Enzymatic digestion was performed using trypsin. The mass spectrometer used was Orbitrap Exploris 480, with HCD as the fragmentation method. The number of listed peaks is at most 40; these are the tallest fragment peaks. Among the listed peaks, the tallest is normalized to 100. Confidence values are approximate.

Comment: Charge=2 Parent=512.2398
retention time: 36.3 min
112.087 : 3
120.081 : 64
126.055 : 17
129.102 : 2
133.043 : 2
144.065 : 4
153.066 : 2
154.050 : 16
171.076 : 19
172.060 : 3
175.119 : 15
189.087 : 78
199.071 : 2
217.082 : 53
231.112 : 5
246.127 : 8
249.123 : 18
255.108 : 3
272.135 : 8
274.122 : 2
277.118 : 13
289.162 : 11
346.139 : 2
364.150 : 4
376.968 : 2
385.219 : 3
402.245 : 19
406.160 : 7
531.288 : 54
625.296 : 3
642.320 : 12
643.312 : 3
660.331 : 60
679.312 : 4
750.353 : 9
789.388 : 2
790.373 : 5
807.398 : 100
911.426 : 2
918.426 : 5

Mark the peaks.
807.40: y6
189.09: a2
120.08: immonium F
660.33: y5
531.29: y4
217.08: b2
402.25: y3
249.12: internal-EF-28
175.12: y1
277.12: internal-EF
642.32: y5-18
289.16: y2
272.14: y2-17
406.16: internal-EFE
790.37: y6-17
918.43: y7-18
364.15: b3
385.22: y3-17
112.09: immonium R-17
199.07: b2-18
346.14: b3-18
789.39: y6-18

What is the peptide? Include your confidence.
- SEFEEINR (prob. 0.99)